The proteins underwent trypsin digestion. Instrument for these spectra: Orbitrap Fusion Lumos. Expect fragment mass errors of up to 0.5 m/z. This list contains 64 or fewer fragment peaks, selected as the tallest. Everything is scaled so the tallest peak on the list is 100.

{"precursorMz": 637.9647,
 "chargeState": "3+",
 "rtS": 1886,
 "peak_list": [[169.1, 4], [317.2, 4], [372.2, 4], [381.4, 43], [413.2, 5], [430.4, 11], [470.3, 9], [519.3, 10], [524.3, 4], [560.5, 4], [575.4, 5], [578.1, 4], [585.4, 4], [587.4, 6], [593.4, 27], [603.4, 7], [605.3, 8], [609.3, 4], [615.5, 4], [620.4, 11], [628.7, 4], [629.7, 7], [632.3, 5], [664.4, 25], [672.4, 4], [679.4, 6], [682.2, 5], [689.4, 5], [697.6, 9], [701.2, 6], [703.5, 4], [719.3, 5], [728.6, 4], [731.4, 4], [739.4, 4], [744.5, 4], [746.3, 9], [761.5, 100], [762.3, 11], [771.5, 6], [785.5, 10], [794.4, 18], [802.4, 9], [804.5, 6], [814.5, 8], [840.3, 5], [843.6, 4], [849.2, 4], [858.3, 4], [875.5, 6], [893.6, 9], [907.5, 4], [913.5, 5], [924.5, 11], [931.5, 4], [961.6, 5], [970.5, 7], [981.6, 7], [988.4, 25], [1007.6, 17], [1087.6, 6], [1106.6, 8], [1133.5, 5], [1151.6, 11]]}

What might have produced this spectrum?
* LEEM(ox)PGEEGYPAYLAAR	very strong, 99%

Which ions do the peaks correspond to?
- y3, 317.2
- b3, 372.2
- y7^2+, 381.4
- y4, 430.4
- b4, 519.3
- y5-H2O, 575.4
- y5, 593.4
- y11^2+, 620.4
- y6, 664.4
- y13^2+, 697.6
- y7-NH3, 744.5
- y7, 761.5
- y7 iso1, 762.3
- b7, 802.4
- y8-NH3, 907.5
- y8, 924.5
- b8, 931.5
- b9-H2O, 970.5
- y9, 981.6
- b9, 988.4
- b10-H2O, 1133.5
- b10, 1151.6

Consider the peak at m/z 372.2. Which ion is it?
The peak at m/z 372.2 is b3: the first 3 residues (LEE), charge 1+.

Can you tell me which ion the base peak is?
The peak at m/z 761.5 is y7: the last 7 residues (PAYLAAR), charge 1+.

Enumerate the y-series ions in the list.
y3, y4, y5, y6, y7, y8, y9, y11 and y13.

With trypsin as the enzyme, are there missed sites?
No, none.